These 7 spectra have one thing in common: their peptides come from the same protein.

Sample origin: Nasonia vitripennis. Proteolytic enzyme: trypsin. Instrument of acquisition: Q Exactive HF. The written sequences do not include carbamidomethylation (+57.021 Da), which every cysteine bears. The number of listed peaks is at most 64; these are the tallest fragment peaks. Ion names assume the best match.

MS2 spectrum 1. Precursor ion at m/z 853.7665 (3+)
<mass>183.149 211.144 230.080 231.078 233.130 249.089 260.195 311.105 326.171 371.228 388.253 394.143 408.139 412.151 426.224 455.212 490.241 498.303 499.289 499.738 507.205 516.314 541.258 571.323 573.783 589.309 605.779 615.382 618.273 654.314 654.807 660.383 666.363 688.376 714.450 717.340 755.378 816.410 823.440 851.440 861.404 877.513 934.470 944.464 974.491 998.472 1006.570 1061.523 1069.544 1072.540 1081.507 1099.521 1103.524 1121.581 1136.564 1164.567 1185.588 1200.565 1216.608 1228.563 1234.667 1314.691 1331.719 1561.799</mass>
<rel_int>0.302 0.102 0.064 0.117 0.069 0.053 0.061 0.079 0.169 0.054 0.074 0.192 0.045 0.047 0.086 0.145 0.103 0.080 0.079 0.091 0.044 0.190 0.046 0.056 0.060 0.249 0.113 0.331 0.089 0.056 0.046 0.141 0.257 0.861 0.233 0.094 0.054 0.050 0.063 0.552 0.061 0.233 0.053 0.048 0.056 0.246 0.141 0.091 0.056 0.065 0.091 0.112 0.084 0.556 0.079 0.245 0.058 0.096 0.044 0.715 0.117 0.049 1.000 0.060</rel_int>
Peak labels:
260.195  y2 +LK
388.253  y3 +Q
516.314  y4 +Q
615.382  y5 +V
714.450  y6 +V
877.513  y7 +Y
1121.581  y9 +DE
1234.667  y10 +I
1331.719  y11 +P
666.363  y11^2+
1561.799  y13 +TE
490.241  b4
589.309  b5 +V
688.376  b6 +V
851.440  b7 +Y
426.224  b7^2+
998.472  b8 +M[Oxidation]
499.738  b8^2+
1099.521  b9 +T
1228.563  b10 +E
371.228  y3-NH3
498.303  y4-H2O
499.289  y4-NH3
1314.691  y11-NH3
1164.567  y19-H2O^2+
1081.507  b9-H2O
541.258  b9-H2O^2+
605.779  b10-H2O^2+
654.314  b11-H2O^2+
660.383  a6
823.440  a7
1200.565  a10
183.149  internal PI-CO
211.144  internal PI
231.078  internal M[Oxidation]T-H2O
249.089  internal M[Oxidation]T
311.105  internal YM[Oxidation]
326.171  internal PID
394.143  internal YM[Oxidation]T-H2O
408.139  internal DEY
412.151  internal YM[Oxidation]T
455.212  internal EPID
507.205  internal DEYV
618.273  internal PIDEY
717.340  internal PIDEYV
Peptide matches:
1. RGFEVVYM[Oxidation]TEPIDEYVVQQLK [confident]

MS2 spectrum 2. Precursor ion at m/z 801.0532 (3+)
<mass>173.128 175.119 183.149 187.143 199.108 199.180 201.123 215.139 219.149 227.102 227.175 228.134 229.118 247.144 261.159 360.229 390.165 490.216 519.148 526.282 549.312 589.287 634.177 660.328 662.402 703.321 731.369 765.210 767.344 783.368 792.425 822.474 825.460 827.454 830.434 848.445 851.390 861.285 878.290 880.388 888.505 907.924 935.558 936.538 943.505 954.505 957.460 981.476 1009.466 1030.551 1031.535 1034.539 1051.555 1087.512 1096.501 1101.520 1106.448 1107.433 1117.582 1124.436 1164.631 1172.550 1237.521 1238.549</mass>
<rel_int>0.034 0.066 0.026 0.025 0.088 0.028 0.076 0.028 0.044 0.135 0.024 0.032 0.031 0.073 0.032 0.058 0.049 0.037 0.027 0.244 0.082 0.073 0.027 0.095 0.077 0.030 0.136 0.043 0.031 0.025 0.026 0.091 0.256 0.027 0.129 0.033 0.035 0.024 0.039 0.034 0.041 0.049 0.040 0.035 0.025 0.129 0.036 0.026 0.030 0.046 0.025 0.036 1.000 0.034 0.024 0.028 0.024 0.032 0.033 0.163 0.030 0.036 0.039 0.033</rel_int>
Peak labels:
175.119  y1 +R
549.312  y4 +NFI
662.402  y5 +L
825.460  y6 +Y
954.505  y7 +E
1051.555  y8 +P
526.282  y8^2+
1164.631  y9 +I
247.144  b2 +VF
360.229  b3 +I
1124.436  b9
1237.521  b10 +L
1034.539  y8-NH3
219.149  a2
199.108  internal PE-CO
199.180  internal LI-CO
201.123  internal DL-CO
227.102  internal PE
227.175  internal LI
228.134  internal LN
229.118  internal DL
261.159  internal FI
390.165  internal PEY
519.148  internal DNCE
Peptide matches:
1. VFIMDNCEDLIPEYLNFIR [probable]

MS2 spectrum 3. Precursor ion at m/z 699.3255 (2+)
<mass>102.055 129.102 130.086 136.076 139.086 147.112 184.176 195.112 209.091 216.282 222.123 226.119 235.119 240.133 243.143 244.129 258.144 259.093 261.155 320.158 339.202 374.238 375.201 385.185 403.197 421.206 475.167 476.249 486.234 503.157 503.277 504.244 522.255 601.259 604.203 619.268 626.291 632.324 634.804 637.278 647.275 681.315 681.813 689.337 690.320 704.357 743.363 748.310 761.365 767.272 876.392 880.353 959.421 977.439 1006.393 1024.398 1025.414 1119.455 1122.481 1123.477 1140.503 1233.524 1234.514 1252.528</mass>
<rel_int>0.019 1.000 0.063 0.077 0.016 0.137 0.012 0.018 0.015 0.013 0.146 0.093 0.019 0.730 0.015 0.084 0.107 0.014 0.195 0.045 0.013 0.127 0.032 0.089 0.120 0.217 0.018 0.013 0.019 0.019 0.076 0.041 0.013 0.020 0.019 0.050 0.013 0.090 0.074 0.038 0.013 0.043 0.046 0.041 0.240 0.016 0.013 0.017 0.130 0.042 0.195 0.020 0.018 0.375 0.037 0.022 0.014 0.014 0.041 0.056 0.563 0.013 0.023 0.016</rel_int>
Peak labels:
147.112  y1 +K
261.155  y2 +N
374.238  y3 +L
503.277  y4 +E
632.324  y5 +E
761.365  y6 +E
876.392  y7 +D
977.439  y8 +T
1140.503  y9 +Y
634.804  y10^2+ +K
258.144  b2 +EK
421.206  b3 +Y
522.255  b4 +T
637.278  b5 +D
1024.398  b8 +EEE
129.102  y1-H2O
130.086  y1-NH3
243.143  y2-H2O
244.129  y2-NH3
959.421  y8-H2O
1123.477  y9-NH3
626.291  y10-NH3^2+
240.133  b2-H2O
403.197  b3-H2O
504.244  b4-H2O
619.268  b5-H2O
748.310  b6-H2O
1006.393  b8-H2O
1233.524  b10-H2O
1234.514  b10-NH3
102.055  a1
690.320  precursor-H2O^2+
259.093  internal EE
475.167  internal TDEE
503.157  internal DEEE
136.076  immonium Y
Peptide matches:
1. EKYTDEEELNK [confident]

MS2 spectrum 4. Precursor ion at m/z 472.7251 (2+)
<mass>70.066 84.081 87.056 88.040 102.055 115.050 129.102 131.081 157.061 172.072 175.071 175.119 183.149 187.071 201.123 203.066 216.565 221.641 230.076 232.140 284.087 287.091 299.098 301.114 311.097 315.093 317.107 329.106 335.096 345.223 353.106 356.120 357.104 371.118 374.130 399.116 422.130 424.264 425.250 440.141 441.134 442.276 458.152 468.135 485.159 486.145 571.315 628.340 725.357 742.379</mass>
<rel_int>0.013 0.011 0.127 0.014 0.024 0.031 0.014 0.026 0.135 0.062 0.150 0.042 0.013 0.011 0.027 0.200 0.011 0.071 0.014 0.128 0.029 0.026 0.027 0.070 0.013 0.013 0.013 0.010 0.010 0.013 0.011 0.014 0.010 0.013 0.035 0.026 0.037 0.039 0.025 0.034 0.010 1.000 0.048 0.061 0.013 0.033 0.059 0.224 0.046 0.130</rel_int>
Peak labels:
175.119  y1 +R
232.140  y2 +G
345.223  y3 +I
442.276  y4 +P
221.641  y4^2+
571.315  y5 +E
628.340  y6 +G
742.379  y7 +N
203.066  b2 +SD
317.107  b3 +N
374.130  b4 +G
424.264  y4-H2O
425.250  y4-NH3
725.357  y7-NH3
299.098  b3-H2O
356.120  b4-H2O
357.104  b4-NH3
485.159  b5-H2O
486.145  b5-NH3
175.071  a2
172.072  internal NG
187.071  internal GE
230.076  internal DN
301.114  internal NGE
70.066  immonium P
87.056  immonium N
88.040  immonium D
102.055  immonium E
Peptide matches:
1. SDNGEPIGR [confident]

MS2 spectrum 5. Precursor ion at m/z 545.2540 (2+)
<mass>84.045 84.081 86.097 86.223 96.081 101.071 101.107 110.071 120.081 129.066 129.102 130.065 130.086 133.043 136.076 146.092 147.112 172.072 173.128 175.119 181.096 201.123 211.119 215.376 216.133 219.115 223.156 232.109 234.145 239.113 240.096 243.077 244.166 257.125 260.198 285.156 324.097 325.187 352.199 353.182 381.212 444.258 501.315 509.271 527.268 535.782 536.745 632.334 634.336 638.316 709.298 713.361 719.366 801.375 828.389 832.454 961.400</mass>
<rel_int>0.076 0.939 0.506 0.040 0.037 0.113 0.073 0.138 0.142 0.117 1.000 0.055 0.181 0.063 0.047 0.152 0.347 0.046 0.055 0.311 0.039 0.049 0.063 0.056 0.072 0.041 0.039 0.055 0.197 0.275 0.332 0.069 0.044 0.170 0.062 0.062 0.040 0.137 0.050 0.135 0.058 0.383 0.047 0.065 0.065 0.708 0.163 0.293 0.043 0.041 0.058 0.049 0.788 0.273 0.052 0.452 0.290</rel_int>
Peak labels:
147.112  y1 +K
234.145  y2 +S
381.212  y3 +F
509.271  y4 +Q
638.316  y5 +E
801.375  y6 +Y
961.400  y7 +C
709.298  b5
129.102  y1-H2O
130.086  y1-NH3
216.133  y2-H2O
101.107  a1
536.745  precursor-NH3^2+
84.045  immonium E-H2O
84.081  immonium K-NH3
101.071  immonium Q
120.081  immonium F
133.043  immonium C(cam)
136.076  immonium Y
Peptide matches:
1. KCYEQFSK [confident]
Probably mixed in: QQISSTPATR/2 at m/z 544.79, with y1 175.119, b2 257.125, y4 444.258, y6 632.334, y7 719.366, y8 832.454

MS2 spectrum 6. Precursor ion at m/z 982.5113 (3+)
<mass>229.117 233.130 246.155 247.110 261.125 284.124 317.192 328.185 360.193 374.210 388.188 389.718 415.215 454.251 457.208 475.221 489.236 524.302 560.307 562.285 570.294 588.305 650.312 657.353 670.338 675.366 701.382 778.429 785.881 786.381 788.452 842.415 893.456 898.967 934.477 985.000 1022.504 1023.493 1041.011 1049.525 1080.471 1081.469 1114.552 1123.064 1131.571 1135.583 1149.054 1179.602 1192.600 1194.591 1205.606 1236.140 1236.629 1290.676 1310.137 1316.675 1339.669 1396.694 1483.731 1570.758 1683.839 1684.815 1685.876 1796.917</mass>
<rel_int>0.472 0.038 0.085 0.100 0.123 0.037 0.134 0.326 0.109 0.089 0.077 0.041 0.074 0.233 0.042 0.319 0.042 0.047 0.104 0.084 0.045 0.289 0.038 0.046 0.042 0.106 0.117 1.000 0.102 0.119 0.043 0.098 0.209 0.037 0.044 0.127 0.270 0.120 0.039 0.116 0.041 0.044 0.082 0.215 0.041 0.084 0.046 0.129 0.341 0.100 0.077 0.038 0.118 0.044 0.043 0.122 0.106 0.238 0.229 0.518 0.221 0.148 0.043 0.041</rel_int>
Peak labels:
246.155  y2 +AR
317.192  y3 +A
454.251  y4 +H
778.429  y7 +PQV
389.718  y7^2+
893.456  y8 +D
1022.504  y9 +E
1135.583  y10 +L
1192.600  y11 +G
1339.669  y12 +F
670.338  y12^2+
1396.694  y13 +G
1483.731  y14 +S
1570.758  y15 +S
785.881  y15^2+
1683.839  y16 +L
842.415  y16^2+
1796.917  y17 +L
898.967  y17^2+
934.477  y18^2+ +A
985.000  y19^2+ +T
1049.525  y20^2+ +E
1123.064  y21^2+ +F
1179.602  y22^2+ +L
1236.140  y23^2+ +L
229.117  b2 +DL
328.185  b3 +V
475.221  b4 +M[Oxidation]
588.305  b5 +L
701.382  b6 +L
1041.011  y20-NH3^2+
1114.552  y21-NH3^2+
457.208  b4-H2O
570.294  b5-H2O
1131.571  b10-H2O
560.307  a5
233.130  internal M[Oxidation]L-CO
247.110  internal VM[Oxidation]
261.125  internal M[Oxidation]L
360.193  internal LVM[Oxidation]
374.210  internal M[Oxidation]LL
415.215  internal ETAL
786.381  y15^2+ 13C
Peptide matches:
1. DLVM[Oxidation]LLFETALLSSGFGLEDPQVHAAR [confident]

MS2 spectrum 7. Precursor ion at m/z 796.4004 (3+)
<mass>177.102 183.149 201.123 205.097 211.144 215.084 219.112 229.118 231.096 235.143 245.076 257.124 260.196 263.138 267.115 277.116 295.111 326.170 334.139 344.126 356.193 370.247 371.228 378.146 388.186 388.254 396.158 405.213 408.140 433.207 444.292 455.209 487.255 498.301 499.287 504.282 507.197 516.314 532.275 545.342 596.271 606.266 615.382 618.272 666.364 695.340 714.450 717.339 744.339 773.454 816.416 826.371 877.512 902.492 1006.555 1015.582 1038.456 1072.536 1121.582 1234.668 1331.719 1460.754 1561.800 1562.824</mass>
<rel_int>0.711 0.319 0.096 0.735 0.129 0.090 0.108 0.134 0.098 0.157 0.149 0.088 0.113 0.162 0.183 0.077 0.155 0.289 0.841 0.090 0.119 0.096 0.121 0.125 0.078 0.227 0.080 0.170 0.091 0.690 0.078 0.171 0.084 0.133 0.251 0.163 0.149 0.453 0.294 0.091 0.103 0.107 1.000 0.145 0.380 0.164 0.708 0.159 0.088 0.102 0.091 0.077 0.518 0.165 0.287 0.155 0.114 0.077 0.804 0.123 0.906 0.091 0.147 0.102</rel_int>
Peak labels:
260.196  y2 +LK
388.254  y3 +Q
516.314  y4 +Q
615.382  y5 +V
714.450  y6 +V
877.512  y7 +Y
1006.555  y8 +E
1121.582  y9 +D
1234.668  y10 +I
1331.719  y11 +P
666.364  y11^2+
1460.754  y12 +E
1561.800  y13 +T
205.097  b2 +GF
334.139  b3 +E
433.207  b4 +V
532.275  b5 +V
695.340  b6 +Y
826.371  b7 +M
370.247  y3-H2O
371.228  y3-NH3
498.301  y4-H2O
499.287  y4-NH3
1038.456  b9-H2O
177.102  a2
405.213  a4
504.282  a5
183.149  internal PI-CO
201.123  internal EV-CO
211.144  internal PI
229.118  internal EV
231.096  internal TE
235.143  internal VY-CO
245.076  internal DE
257.124  internal QQ
263.138  internal VY
267.115  internal YM-CO
277.116  internal FE
295.111  internal YM
326.170  internal PID
356.193  internal VQQ
378.146  internal YMT-H2O
396.158  internal YMT
408.140  internal DEY
455.209  internal EPID
618.272  internal PIDEY
717.339  internal PIDEYV
Peptide matches:
1. GFEVVYMTEPIDEYVVQQLK [confident]

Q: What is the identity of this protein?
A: Heat shock protein 83 (A0A7M7J988).

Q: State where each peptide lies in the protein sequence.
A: SDNGEPIGR (170-178), EKYTDEEELNK (272-282), VFIMDNCEDLIPEYLNFIR (358-376), KCYEQFSK (426-433), RGFEVVYMTEPIDEYVVQQLK (504-524), GFEVVYMTEPIDEYVVQQLK (505-524), DLVMLLFETALLSSGFGLEDPQVHAAR (651-677).

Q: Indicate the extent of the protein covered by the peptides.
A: Out of 721 residues, 95; that is 13%.